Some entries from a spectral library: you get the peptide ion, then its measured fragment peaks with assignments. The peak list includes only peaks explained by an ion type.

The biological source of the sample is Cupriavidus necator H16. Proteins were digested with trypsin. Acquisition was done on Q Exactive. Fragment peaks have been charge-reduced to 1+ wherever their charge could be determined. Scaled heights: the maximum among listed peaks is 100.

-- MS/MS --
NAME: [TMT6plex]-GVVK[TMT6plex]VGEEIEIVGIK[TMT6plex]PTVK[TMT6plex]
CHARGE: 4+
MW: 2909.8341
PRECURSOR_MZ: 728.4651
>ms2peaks
102.056(1) <imm(E)>;
230.172(17) <intact tag>;
376.278(9) <y1>;
386.261(1) <b2>;
475.347(3) <y2>;
485.332(1) <b3>;
673.447(11) <y4>;
842.592(2) <b4>;
941.663(2) <b5>;
998.687(1) <b6>;
1030.708(3) <y5>;
1127.724(3) <b7>;
1143.796(1) <y6>;
1200.812(5) <y7>;
1228.779(1) <a8>;
1256.766(5) <b8>;
1299.882(2) <y8>;
1369.847(3) <b9>;
1498.895(12) <b10>;
1542.012(2) <y10>;
1611.978(6) <b11>;
1711.048(3) <b12>;
1768.067(4) <b13>;
2210.420(2) <a15>;
2238.415(7) <b15>;
2910.854(100) <precursor>
Confidence: high

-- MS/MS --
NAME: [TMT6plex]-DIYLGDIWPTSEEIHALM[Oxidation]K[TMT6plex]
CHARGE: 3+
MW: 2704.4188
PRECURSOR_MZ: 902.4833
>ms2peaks
110.072(43) <imm(H)>;
136.077(31) <imm(Y)>;
159.093(68) <imm(W)>;
230.172(100) <intact tag>;
286.142(9) <internal-LGD>;
345.199(24) <b1>;
376.278(75) <y1>;
422.752(9) <y5^2>;
458.284(20) <b2>;
459.316(17) <y2-CH4SO>;
544.228(13) <internal-PTSEE>;
572.400(20) <y3-CH4SO>;
621.347(24) <b3>;
643.437(28) <y4-CH4SO>;
707.434(15) <y4>;
734.428(13) <b4>;
780.494(22) <y5-CH4SO>;
906.480(99) <b6>;
1019.565(46) <b7>;
1205.645(43) <b8>;
1436.802(11) <y11-CH4SO>
Confidence: high

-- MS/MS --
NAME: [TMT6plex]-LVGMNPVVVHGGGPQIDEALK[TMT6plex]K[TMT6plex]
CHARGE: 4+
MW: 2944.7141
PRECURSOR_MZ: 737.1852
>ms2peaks
101.072(5) <imm(Q)>;
104.054(5) <imm(M)>;
110.072(57) <imm(H)>;
167.094(3) <internal-HG-CO>;
169.134(15) <internal-PV-CO>;
195.089(10) <internal-HG>;
197.130(6) <internal-PV>;
209.141(3) <internal-VH-CO>;
226.120(6) <internal-PQ>;
230.171(34) <intact tag>;
237.136(7) <internal-VH>;
252.110(3) <internal-HGG>;
296.198(4) <internal-PVV>;
309.132(4) <internal-HGGG>;
315.261(5) <a1>;
343.256(12) <b1>;
376.277(19) <y1>;
442.324(9) <b2>;
499.346(14) <b3>;
630.386(21) <b4>;
716.436(4) <a5>;
733.535(7) <y2>;
744.429(100) <b5>;
841.483(26) <b6>;
846.619(6) <y3>;
912.556(16) <a7>;
917.657(10) <y4>;
923.523(3) <b7-NH3>;
940.551(31) <b7>;
1039.618(21) <b8>;
1046.700(25) <y5>;
1138.687(12) <b9>;
1161.726(14) <y6>;
1274.813(6) <y7>;
1332.766(3) <b11>;
1446.813(3) <b13>;
1499.922(14) <y9>;
1556.944(10) <y10>;
1613.965(20) <y11>;
1670.987(63) <y12>;
1790.034(7) <y13-H2O>;
1808.046(67) <y13>;
1907.113(16) <y14>;
2006.182(10) <y15>;
2945.725(26) <precursor>
Confidence: high

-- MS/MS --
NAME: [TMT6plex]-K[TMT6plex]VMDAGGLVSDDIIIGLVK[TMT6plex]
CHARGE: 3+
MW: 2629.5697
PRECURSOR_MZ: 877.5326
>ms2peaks
171.114(1) <internal-GL>;
199.182(3) <internal-II-CO>;
227.176(2) <internal-II>;
230.172(14) <intact tag>;
284.198(2) <internal-IIG>;
318.095(4) <internal-SDD>;
376.278(26) <y1>;
417.163(2) <internal-VSDD>;
431.180(2) <internal-SDDI>;
475.346(17) <y2>;
559.436(1) <a1>;
587.430(4) <b1>;
588.430(8) <y3>;
645.452(41) <y4>;
686.497(1) <b2>;
758.536(29) <y5>;
789.545(1) <a3>;
817.540(4) <b3>;
871.619(13) <y6>;
932.568(33) <b4>;
984.703(3) <y7>;
1003.605(6) <b5>;
1060.625(8) <b6>;
1089.653(2) <a7>;
1099.734(2) <y8>;
1117.648(42) <b7>;
1202.737(19) <a8>;
1214.755(1) <y9>;
1230.732(51) <b8>;
1301.793(4) <y10>;
1301.805(3) <a9>;
1329.800(30) <b9>;
1398.821(2) <b10-H2O>;
1416.832(7) <b10>;
1513.852(2) <b11-H2O>;
1531.858(14) <b11>;
1628.876(6) <b12-H2O>;
1646.885(100) <b12>;
1731.975(6) <a13>;
1741.957(2) <b13-H2O>;
1759.969(17) <b13>;
1873.053(4) <b14>
Confidence: high

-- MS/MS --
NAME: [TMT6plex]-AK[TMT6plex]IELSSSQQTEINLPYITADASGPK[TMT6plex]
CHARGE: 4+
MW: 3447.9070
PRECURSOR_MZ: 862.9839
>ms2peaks
101.072(7) <imm(Q)>;
102.056(6) <imm(E)>;
136.077(12) <imm(Y)>;
197.129(5) <internal-IT-H2O>;
200.140(5) <internal-IN-CO>;
215.140(5) <internal-IT>;
228.135(8) <internal-IN>;
230.171(35) <intact tag>;
231.099(7) <internal-TE>;
233.130(28) <internal-PY-CO>;
261.125(36) <internal-PY>;
374.209(11) <internal-LPY>;
376.277(25) <y1>;
473.330(47) <y2>;
475.255(4) <internal-PYIT>;
530.352(49) <y3>;
617.384(40) <y4>;
803.447(23) <y6>;
874.486(14) <y7>;
900.593(14) <b4>;
975.534(23) <y8>;
1013.672(5) <b5>;
1088.614(4) <y9>;
1100.712(13) <b6>;
1169.729(5) <b7-H2O>;
1187.741(14) <b7>;
1256.764(7) <b8-H2O>;
1274.780(13) <b8>;
1348.734(23) <y11>;
1374.832(28) <a9>;
1384.827(9) <b9-H2O>;
1402.834(38) <b9>;
1502.900(9) <a10>;
1530.893(61) <b10>;
1603.947(5) <a11>;
1613.930(40) <b11-H2O>;
1631.942(42) <b11>;
1732.989(11) <a12>;
1742.972(56) <b12-H2O>;
1760.984(100) <b12>;
1874.067(33) <b13>;
1960.114(7) <a14>;
1971.091(11) <b14-NH3>;
1988.111(76) <b14>;
2083.173(12) <b15-H2O>;
2101.198(73) <b15>
Confidence: high